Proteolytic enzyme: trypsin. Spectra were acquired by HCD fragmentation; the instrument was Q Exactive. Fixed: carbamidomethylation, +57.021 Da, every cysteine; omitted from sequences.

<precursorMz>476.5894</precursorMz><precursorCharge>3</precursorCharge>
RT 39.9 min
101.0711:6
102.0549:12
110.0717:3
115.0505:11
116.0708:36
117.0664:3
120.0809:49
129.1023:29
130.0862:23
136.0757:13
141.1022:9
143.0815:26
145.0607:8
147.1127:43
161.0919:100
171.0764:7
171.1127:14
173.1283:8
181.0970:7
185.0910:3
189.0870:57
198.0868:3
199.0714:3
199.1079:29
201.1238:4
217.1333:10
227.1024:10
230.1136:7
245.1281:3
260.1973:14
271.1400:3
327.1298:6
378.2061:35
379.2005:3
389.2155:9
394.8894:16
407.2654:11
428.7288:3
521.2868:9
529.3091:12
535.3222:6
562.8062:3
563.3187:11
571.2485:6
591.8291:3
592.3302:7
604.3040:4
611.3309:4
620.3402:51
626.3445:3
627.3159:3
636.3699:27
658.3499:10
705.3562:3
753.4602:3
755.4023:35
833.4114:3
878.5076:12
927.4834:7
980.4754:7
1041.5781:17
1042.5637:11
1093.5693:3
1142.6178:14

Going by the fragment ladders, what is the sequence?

With a charge of 3+, the precursor at m/z 476.5894 amounts to 1426.746 Da as a neutral molecule.

y series from the C-terminal end, starting value H2O + H+ (19.018):
y1 147.1127: +128.0949 = K
y2 260.1973: +113.0846 = L/I
y3 407.2654: +147.0681 = F
y4 535.3222: +128.0568 = Q
y5 636.3699: +101.0477 = T
y(n) 878.5076: +242.1377 = perhaps E + L/I, or K + N (order unknown)
y(n) 1041.5781: +163.0705 = Y
y(n) 1142.6178: +101.0397 = T
The last y ion falls 285.14 short of MH+, which corresponds to perhaps E + R, or V + W (order unknown)

Reading, N- to C-terminus: (285.14 Da)TY(242.1377 Da)TQFLK (unresolved stretches are given as masses). I and L are not distinguished.

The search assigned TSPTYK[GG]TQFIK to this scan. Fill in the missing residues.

TSP weighs 285.132, for the gap of 285.14.
K[GG] weighs 242.138, for the gap of 242.1377.
The whole peptide comes to 1426.746 Da, against 1426.746 measured.

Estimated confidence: very high, 99%
Peak identities: Q immonium = 101.0711; F immonium = 120.0809; y1-H2O = 129.1023; y1-NH3 = 130.0862; Y immonium = 136.0757; y1 = 147.1127; a2 = 161.0919; b2-H2O = 171.0764; internal PT-CO = 171.1127; internal PT-H2O = 181.0970; internal SP = 185.0910; b2 = 189.0870; internal PT = 199.1079; internal TQ = 230.1136; y2 = 260.1973; internal QFI = 389.2155; y3 = 407.2654; y7 2+ = 521.2868; y4 = 535.3222; y8-H2O 2+ = 562.8062; y9-H2O 2+ = 611.3309; y9 2+ = 620.3402; y5 = 636.3699; internal PTYK[GG]T = 705.3562; internal PTYK[GG]TQ = 833.4114; y6 = 878.5076; y7 = 1041.5781; y8 = 1142.6178